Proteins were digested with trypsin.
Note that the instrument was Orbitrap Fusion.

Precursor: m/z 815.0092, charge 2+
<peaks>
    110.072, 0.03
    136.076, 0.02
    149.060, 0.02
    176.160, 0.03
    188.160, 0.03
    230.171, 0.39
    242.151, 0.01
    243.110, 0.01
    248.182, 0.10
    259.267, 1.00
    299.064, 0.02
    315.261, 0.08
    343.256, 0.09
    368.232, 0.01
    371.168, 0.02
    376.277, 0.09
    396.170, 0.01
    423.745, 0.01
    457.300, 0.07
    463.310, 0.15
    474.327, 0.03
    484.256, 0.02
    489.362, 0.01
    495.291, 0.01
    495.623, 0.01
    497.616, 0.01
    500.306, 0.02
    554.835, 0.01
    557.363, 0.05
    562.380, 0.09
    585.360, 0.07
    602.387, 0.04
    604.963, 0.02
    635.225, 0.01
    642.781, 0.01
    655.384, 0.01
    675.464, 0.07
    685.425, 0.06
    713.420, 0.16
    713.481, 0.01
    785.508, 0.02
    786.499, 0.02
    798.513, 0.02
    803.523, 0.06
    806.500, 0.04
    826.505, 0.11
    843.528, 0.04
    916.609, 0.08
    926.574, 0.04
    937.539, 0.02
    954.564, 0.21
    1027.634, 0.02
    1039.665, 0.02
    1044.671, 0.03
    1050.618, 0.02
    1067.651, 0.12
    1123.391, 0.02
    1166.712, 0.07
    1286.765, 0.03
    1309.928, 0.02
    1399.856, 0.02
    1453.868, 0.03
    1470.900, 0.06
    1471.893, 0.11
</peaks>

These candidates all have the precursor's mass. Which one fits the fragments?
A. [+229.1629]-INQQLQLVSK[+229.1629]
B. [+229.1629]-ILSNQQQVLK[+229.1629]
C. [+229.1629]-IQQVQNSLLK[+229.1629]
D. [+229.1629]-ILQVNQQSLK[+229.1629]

Best fit: A

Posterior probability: 99%
Assignments: 230.171: intact tag | 954.564: b6 | 713.420: b4 | 463.310: y2 | 1067.651: b7 | 826.505: b5 | 343.256: b1 | 562.380: y3 | 376.277: y1 | 315.261: a1 | 916.609: y6 | 1166.712: b8 | 457.300: b2 | 675.464: y4 | 585.360: b3 | 803.523: y5 | 685.425: a4 | 557.363: a3 | 806.500: prec-NH3(2+) | 926.574: a6 | 1286.765: y9 | 1044.671: y7 | 937.539: b6-NH3 | 786.499: y5-NH3 | 371.168: int. NQQ | 1027.634: y7-NH3 | 798.513: a5 | 785.508: y5-H2O | 1050.618: b7-NH3 | 484.256: int. NQQL | 242.151: int. QL | 243.110: int. NQ